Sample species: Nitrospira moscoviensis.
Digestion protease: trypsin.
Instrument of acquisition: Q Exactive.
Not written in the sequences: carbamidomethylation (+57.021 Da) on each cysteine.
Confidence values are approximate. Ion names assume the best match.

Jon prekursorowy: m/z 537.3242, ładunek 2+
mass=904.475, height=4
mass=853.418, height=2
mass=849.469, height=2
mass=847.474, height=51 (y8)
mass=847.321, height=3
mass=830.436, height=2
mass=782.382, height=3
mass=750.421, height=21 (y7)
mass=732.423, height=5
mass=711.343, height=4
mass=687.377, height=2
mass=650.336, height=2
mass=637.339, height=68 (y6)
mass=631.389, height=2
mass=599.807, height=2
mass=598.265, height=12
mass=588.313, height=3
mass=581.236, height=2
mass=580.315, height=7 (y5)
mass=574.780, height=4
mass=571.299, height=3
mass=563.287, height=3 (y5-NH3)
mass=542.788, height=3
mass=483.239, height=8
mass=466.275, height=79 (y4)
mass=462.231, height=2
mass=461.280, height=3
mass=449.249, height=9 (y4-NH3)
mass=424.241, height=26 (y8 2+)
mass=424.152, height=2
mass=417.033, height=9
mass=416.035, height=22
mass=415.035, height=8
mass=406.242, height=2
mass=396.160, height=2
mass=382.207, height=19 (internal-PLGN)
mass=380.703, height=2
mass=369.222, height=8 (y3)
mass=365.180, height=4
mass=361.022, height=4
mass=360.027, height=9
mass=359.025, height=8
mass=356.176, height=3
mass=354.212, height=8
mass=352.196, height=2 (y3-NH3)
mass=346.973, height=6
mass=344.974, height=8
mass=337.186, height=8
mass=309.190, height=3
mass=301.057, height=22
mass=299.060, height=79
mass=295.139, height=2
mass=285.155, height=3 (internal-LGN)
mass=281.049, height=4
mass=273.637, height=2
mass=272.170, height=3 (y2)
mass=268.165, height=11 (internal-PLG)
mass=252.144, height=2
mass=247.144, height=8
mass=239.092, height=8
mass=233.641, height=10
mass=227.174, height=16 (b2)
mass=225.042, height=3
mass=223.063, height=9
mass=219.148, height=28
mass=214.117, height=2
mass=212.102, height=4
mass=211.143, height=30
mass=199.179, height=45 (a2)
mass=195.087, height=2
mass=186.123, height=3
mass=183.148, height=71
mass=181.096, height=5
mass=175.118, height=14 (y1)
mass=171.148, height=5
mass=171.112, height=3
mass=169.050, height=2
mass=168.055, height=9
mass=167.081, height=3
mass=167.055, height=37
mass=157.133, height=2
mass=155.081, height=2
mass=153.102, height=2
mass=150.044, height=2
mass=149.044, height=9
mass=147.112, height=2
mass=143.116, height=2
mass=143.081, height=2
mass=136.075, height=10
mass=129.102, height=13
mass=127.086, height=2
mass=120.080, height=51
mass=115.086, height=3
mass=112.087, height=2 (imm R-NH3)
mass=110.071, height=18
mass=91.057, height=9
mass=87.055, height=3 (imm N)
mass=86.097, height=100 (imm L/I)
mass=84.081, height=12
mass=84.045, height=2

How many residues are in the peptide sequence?
Its length is 10 residues.

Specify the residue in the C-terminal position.
Arginine, R.

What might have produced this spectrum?
ILPLGNPPPR
Chance of being right: 0.99